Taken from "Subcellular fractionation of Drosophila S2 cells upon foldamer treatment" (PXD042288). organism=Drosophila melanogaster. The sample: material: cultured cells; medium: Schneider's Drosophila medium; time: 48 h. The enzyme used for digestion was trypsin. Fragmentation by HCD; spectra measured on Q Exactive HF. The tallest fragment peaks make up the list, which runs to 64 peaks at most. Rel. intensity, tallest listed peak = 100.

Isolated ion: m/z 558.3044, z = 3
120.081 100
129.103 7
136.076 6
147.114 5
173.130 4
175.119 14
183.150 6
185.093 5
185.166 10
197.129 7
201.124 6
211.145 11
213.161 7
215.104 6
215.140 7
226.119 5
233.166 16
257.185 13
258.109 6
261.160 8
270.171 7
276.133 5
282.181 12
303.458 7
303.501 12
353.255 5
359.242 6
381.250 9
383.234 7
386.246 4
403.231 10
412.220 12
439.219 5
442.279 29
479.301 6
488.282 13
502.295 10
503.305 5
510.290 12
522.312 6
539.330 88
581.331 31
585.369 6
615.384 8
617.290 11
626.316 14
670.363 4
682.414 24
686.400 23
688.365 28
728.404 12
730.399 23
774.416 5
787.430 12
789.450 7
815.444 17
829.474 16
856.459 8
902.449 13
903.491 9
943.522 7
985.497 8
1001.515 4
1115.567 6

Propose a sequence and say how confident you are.
LFPSINVDVEAELAR (99%)

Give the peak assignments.
175.119: y1
359.242: y3
488.282: y4
688.365: y6
787.430: y7
902.449: y8
1001.515: y9
1115.567: y10
261.160: b2
670.363: y6-18
233.166: a2
412.220: int PSIN
626.316: int PSINVD
120.081: F immonium

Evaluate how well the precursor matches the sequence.
The calculated m/z is 558.3017, so the error is +4.9 ppm.